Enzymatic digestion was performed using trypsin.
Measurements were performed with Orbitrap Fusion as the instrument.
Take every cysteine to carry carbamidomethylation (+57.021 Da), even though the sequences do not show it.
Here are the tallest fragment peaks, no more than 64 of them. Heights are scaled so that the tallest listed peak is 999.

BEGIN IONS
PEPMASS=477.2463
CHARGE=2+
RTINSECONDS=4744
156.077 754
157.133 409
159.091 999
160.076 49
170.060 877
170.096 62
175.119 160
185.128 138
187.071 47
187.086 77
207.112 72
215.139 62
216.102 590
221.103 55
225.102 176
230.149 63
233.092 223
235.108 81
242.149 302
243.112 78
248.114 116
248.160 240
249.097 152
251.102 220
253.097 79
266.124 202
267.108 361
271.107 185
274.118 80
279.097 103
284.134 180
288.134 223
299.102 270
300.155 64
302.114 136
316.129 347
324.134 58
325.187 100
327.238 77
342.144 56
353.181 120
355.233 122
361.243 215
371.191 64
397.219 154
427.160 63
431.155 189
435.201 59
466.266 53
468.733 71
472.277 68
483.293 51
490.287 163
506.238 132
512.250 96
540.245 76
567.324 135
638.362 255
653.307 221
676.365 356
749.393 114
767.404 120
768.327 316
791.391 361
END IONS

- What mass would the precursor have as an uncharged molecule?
  The expression (m/z − 1.00728) × 2 evaluates to 952.478 Da.

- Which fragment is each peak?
  y1 at 156.077; y2 at 284.134; y3 at 397.219; y5 at 567.324; y6 at 638.362; y7 at 767.404; b2 at 316.129; y2-H2O at 266.124; y2-NH3 at 267.108; y7-H2O at 749.393; a2 at 288.134; parent-NH3++ at 468.733; internal AGL at 242.149; internal LLQ at 355.233; internal EAGL at 371.191; imm. W at 159.091

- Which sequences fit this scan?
  WEAGLLQH
Match confidence: 99%

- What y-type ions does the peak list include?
  y1, y2, y3, y5, y6 and y7.

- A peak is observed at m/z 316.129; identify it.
  The peak at m/z 316.129 belongs to b2, i.e. the first 2 residues (WE), charge 1+.

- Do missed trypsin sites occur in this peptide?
  No.

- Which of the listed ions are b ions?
  b2.